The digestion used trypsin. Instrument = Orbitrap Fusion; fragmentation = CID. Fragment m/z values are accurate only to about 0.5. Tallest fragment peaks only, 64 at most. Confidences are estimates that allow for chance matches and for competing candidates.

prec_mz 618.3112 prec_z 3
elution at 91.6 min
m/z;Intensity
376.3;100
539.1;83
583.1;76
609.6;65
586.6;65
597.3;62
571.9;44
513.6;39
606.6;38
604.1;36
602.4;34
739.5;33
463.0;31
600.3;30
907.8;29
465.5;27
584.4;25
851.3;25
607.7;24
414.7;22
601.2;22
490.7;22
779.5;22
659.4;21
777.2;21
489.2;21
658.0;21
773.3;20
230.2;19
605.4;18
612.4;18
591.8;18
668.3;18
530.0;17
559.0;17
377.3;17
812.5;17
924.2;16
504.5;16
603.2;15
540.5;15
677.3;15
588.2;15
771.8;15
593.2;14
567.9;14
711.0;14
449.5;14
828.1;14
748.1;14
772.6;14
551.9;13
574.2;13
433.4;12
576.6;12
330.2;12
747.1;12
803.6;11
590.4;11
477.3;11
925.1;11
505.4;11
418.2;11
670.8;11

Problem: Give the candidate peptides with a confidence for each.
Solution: [TMT6plex]-FEEAAFTC[Carbamidomethyl]EYK[TMT6plex]
Probability correct: 99%

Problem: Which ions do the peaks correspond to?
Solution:
y1 376.3
y2 539.1
y3 668.3
y4 828.1
y7^2+ 574.2
y8^2+ 609.6
b5 777.2
b6^2+ 463.0
b7^2+ 513.6
b8^2+ 593.2
b10^2+ 739.5
p-H2O^3+ 612.4
y1 M+1 377.3

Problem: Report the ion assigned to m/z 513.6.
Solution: What appears at m/z 513.6 is b7^2+, namely the first 7 residues (FEEAAFT), charge 2+.

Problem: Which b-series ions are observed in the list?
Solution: b5, b6, b7, b8 and b10.

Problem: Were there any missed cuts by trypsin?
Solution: No.